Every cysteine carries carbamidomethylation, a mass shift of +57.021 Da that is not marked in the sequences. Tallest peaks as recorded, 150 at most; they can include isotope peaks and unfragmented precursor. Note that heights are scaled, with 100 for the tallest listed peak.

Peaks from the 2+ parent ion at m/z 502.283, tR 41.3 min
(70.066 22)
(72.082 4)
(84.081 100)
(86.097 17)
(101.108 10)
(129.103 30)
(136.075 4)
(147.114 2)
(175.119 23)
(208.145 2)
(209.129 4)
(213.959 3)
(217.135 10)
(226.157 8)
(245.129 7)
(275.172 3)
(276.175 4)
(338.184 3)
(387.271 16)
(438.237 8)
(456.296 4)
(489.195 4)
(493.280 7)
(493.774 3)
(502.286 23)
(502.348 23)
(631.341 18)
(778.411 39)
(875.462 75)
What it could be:
#1 KPFEDVIR: very strong, 99%
Bond coverage: 5 of 7; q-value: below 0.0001; Measured neutral mass: 1002.551 Da; Order not shown by the fragments: E4-D5, V6-I7
Peak annotations: 70.066 = immonium P, 72.082 = immonium V, 84.081 = immonium K-NH3, 86.097 = immonium L/I, 101.108 = a1, 175.119 = y1, 208.145 = b2-H2O, 209.129 = b2-NH3, 217.135 = internal PF-CO, 226.157 = b2, 245.129 = internal PF, 387.271 = y3, 438.237 = y7++, 489.195 = internal PFED, 493.280 = parent-H2O++, 493.774 = parent-NH3++, 631.341 = y5, 778.411 = y6, 875.462 = y7

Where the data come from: Sampled organism(s): Microbacterium sp. Experimental condition: strain: Viu2A. The digest was prepared with trypsin. Spectrometer: Q Exactive HF.